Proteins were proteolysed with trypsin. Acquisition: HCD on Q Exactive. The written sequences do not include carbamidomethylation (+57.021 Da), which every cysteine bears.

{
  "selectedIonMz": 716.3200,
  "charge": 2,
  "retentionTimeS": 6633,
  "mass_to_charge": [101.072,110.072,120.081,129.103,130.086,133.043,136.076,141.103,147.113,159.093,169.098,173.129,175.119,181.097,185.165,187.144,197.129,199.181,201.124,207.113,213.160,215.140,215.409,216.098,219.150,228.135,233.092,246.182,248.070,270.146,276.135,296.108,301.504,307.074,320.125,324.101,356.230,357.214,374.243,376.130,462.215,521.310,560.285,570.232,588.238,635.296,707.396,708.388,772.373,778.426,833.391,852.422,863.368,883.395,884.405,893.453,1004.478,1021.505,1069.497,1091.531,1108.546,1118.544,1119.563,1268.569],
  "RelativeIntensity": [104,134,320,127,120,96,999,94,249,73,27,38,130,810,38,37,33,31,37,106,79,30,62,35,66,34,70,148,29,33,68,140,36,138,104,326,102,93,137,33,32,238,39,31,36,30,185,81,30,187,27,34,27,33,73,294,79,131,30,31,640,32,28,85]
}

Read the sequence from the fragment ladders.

For the precursor at m/z 716.3200 in charge state 2+, the neutral mass is 1430.625 Da.

y ions in order from the C-terminus, measured from water plus a proton (19.018):
y1 147.113: +128.095 = K
y2 246.182: +99.069 = V
y3 374.243: +128.061 = Q
y4 521.310: +147.067 = F
y5 707.396: +186.086 = W
y6 778.426: +71.030 = A
y7 893.453: +115.027 = D
y8 1021.505: +128.052 = Q
y9 1108.546: +87.041 = S
y10 1268.569: +160.023 = C(+57.02)
The gap from the last y ion to the whole peptide (MH+) is 163.06, which corresponds to Y

matched_peptide = YCSQDAWFQVK; calculated_mass = 1430.629 Da.

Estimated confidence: confident, 99%
Fragment matches:
immonium Q 101.072
immonium F 120.081
y1-H2O 129.103
y1-NH3 130.086
immonium C(cam) 133.043
immonium Y 136.076
y1 147.113
immonium W 159.093
internal SQ 216.098
internal QV 228.135
y2 246.182
internal CS 248.070
internal FQ 276.135
a2 296.108
b2 324.101
y3-H2O 356.230
y3-NH3 357.214
y3 374.243
internal CSQ 376.130
internal WFQ 462.215
y4 521.310
y5 707.396
y6 778.426
y7 893.453
y8-NH3 1004.478
y8 1021.505
y9 1108.546
y10 1268.569